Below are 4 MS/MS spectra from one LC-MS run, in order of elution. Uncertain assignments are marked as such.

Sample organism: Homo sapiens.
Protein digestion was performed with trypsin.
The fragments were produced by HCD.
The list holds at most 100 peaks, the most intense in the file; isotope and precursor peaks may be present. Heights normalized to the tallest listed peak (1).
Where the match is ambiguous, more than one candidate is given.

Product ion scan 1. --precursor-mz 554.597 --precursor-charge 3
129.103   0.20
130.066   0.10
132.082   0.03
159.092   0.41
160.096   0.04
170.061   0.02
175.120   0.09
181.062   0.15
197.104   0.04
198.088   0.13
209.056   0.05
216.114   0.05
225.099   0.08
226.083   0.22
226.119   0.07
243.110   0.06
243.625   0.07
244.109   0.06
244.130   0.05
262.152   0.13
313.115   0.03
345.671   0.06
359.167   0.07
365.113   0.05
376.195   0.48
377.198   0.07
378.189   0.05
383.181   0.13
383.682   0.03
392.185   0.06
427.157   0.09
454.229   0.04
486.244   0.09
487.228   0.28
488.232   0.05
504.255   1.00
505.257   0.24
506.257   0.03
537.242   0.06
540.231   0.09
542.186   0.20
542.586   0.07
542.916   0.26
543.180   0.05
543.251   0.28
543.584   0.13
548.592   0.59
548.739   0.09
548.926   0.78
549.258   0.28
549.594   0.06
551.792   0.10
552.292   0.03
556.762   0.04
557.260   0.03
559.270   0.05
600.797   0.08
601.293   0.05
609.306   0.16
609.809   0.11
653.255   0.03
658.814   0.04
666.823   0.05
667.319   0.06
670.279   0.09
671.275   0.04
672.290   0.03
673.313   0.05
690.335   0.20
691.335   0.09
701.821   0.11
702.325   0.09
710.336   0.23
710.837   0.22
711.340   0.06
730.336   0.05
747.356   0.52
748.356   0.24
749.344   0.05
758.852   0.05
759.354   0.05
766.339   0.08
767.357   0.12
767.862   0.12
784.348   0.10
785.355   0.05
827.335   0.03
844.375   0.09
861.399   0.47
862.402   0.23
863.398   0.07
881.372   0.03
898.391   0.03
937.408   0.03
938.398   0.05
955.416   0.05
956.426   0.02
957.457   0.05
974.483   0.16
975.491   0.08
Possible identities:
- QNSDDKLNGWQNSR	0.99
Calculated mass: 1660.7554 Da
Backbone bonds with an ion: 13 of 13
Species: Homo sapiens
Ion assignments:
159.09 Imm-W
160.10 Imm-W isotope
175.12 y1
216.11 internal GW-CO
225.10 b2-H2O
226.08 b2-NH3
243.11 b2
243.63 y4-H2O 2+
244.11 internal GW
244.13 internal DK
262.15 y2
313.12 b3-NH3
345.67 y5 2+
359.17 y3-NH3
376.20 y3
377.20 y3 isotope
392.19 b7-H2O 2+
427.16 b4-H2O
486.24 y4-H2O
487.23 y4-NH3
488.23 y4-NH3 isotope
504.26 y4
505.26 y4 isotope
506.26 y4 2nd isotope
542.19 b5-H2O
548.59 prec-H2O 3+
548.93 prec-H2O 3+ isotope
549.26 prec-H2O 3+ 2nd isotope
549.59 prec-H2O 3+ 3rd isotope
551.79 y9 2+
552.29 y9 2+ isotope
600.80 y10-NH3 2+
601.29 y10-NH3 2+ isotope
609.31 y10 2+
609.81 y10 2+ isotope
666.82 y11 2+
667.32 y11 2+ isotope
670.28 b6-H2O
673.31 y5-NH3
690.34 y5
691.34 y5 isotope
701.82 y12-NH3 2+
702.33 y12-NH3 2+ isotope
710.34 y12 2+
710.84 y12 2+ isotope
711.34 y12 2+ 2nd isotope
730.34 y6-NH3
747.36 y6
748.36 y6 isotope
758.85 y13-NH3 2+
759.35 y13-NH3 2+ isotope
767.36 y13 2+
767.86 y13 2+ isotope
784.35 b7-NH3
785.36 b7-NH3 isotope
844.38 y7-NH3
861.40 y7
862.40 y7 isotope
863.40 y7 2nd isotope
898.39 b8-NH3
955.42 b9-NH3
956.43 b9-NH3 isotope
957.46 y8-NH3
974.48 y8
975.49 y8 isotope

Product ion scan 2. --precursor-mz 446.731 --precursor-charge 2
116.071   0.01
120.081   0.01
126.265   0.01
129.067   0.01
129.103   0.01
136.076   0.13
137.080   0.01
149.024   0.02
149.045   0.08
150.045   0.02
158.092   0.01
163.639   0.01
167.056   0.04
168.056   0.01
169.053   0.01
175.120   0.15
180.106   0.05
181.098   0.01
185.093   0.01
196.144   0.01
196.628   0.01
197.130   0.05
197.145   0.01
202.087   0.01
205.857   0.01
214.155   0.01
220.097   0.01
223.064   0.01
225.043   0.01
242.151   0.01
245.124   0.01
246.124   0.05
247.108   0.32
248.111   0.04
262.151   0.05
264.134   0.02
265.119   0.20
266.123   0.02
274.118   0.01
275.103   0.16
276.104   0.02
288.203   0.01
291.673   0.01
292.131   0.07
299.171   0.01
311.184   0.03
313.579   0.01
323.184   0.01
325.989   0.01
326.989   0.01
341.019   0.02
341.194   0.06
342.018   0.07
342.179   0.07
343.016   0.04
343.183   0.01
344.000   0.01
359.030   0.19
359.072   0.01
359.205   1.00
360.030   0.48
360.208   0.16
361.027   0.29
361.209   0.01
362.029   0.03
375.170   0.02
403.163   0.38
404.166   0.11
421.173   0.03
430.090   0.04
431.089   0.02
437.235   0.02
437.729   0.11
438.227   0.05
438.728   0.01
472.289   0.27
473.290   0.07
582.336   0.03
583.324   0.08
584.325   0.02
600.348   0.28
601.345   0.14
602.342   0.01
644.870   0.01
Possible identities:
- Q(+0.98)YQIPSR	0.99
Calculated mass: 891.4450 Da
Backbone bonds with an ion: 5 of 6
Species: Homo sapiens
Ion assignments:
136.08 Imm-Y
137.08 Imm-Y isotope
158.09 y1-NH3
175.12 y1
185.09 internal PS
214.16 internal QI-CO
242.15 internal QI
245.12 y2-NH3
262.15 y2
264.13 internal YQ-CO
265.12 a2
266.12 a2 isotope
275.10 b2-H2O
276.10 b2-H2O isotope
291.67 y5-H2O 2+
292.13 internal YQ
341.19 y3-H2O
342.18 y3-NH3
343.18 y3-NH3 isotope
359.21 y3
360.21 y3 isotope
361.21 y3 2nd isotope
403.16 b3-H2O
404.17 b3-H2O isotope
421.17 b3
437.73 prec-H2O 2+
438.23 prec-H2O 2+ isotope
438.73 prec-H2O 2+ 2nd isotope
472.29 y4
473.29 y4 isotope
582.34 y5-H2O
583.32 y5-NH3
584.33 y5-NH3 isotope
600.35 y5

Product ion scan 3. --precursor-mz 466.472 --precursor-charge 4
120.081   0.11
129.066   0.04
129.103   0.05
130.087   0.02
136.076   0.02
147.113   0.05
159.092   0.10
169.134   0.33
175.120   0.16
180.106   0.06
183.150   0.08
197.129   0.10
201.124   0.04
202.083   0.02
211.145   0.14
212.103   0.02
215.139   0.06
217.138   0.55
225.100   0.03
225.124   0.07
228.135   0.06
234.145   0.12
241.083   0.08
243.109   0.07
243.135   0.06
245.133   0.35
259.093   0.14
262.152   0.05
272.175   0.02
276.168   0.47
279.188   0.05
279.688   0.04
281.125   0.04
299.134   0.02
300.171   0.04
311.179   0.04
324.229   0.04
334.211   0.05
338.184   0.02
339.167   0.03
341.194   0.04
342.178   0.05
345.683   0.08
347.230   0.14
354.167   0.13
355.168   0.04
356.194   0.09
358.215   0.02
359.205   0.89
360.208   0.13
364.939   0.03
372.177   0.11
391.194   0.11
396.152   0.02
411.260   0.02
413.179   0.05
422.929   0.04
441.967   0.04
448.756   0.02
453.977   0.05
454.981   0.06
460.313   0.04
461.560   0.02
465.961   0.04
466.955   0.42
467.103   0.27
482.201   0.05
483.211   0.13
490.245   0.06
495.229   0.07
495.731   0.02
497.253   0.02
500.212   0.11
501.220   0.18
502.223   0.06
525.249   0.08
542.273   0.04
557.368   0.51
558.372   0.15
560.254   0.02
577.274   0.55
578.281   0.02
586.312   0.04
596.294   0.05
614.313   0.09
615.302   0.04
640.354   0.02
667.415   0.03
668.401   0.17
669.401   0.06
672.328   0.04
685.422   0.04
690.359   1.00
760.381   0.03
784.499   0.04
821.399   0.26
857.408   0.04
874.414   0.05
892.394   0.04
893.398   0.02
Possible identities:
- QNLWFANPGGSNSMPSR	0.99
Calculated mass: 1861.8530 Da
Backbone bonds with an ion: 11 of 16
Species: Homo sapiens
Ion assignments:
120.08 Imm-F
159.09 Imm-W
175.12 y1
180.11 y3 2+
202.08 internal GGS
212.10 internal PGG
225.10 b2-H2O
243.11 b2
262.15 y2
299.13 internal PGGS
338.18 b3-H2O
339.17 b3-NH3
341.19 y3-H2O
342.18 y3-NH3
356.19 b3
359.21 y3
360.21 y3 isotope
413.18 internal PGGSN
490.25 y4
495.23 y10 2+
495.73 y10 2+ isotope
500.21 internal PGGSNS
525.25 b4-NH3
542.27 b4
560.25 y5-NH3
577.27 y5
578.28 y5 isotope
760.38 b6
874.41 b7
892.39 y9
893.40 y9 isotope

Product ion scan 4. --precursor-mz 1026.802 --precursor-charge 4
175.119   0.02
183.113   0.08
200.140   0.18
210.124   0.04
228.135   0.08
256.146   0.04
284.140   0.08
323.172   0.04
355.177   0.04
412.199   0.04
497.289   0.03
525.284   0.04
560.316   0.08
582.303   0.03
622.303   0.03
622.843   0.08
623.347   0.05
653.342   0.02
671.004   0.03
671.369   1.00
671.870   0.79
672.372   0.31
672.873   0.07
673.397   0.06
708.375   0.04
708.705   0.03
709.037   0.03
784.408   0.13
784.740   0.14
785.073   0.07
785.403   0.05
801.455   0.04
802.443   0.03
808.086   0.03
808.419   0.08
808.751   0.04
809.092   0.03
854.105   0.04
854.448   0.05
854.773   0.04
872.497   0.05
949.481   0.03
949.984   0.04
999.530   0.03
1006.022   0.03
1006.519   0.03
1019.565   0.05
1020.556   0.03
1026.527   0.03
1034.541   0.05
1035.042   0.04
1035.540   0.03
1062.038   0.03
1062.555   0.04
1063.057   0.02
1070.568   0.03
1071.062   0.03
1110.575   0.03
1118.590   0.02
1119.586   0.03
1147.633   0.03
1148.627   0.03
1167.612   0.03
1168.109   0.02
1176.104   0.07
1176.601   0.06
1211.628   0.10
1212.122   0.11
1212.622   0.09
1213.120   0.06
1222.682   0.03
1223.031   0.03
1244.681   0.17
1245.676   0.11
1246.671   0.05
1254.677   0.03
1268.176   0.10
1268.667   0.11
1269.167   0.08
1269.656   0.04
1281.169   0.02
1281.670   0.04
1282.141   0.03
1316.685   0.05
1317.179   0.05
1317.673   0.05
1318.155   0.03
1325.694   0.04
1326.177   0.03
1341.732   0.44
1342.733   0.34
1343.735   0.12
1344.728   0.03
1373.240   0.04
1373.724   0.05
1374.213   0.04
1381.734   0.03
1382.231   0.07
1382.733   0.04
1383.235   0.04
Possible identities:
- QVPWAGIGAMPALHTLNLDHNLIDALPPGAFAQLGQLSR via the M+1 peak	0.60
- QVPWAGIGAMPALHTLN(+0.98)LDHNLIDALPPGAFAQLGQLSR	0.20
- QVPWAGIGAMPALHTLNLDHN(+0.98)LIDALPPGAFAQLGQLSR	0.10
Species: Homo sapiens
Ion assignments for the first candidate:
175.12 y1
200.14 a2
210.12 b2-H2O
228.14 b2
256.15 internal PW-CO
284.14 internal PW
323.17 internal PPGA
355.18 internal PWA
412.20 internal PWAG
525.28 internal PWAGI
560.32 y5
582.30 b5
622.30 b6-NH3
622.84 y12 2+
623.35 y12 2+ isotope
671.37 y13 2+
671.87 y13 2+ isotope
672.37 y13 2+ 2nd isotope
672.87 y13 2+ 3rd isotope
673.40 y6
708.38 b20 3+
708.71 b20 3+ isotope
709.04 b20 3+ 2nd isotope
801.46 y7
872.50 y8
1019.57 y9
1062.04 b20 2+
1110.58 b21-NH3 2+
1147.63 y11
1148.63 y11 isotope
1244.68 y12
1245.68 y12 isotope
1246.67 y12 2nd isotope
1281.17 b24-NH3 2+
1281.67 b24-NH3 2+ isotope
1316.69 b25-NH3 2+
1317.18 b25-NH3 2+ isotope
1317.67 b25-NH3 2+ 2nd isotope
1325.69 y38 3+
1341.73 y13
1342.73 y13 isotope
1343.74 y13 2nd isotope
1344.73 y13 3rd isotope
1373.24 b26-NH3 2+
1381.73 b26 2+
1382.23 b26 2+ isotope
1382.73 b26 2+ 2nd isotope
1383.24 b26 2+ 3rd isotope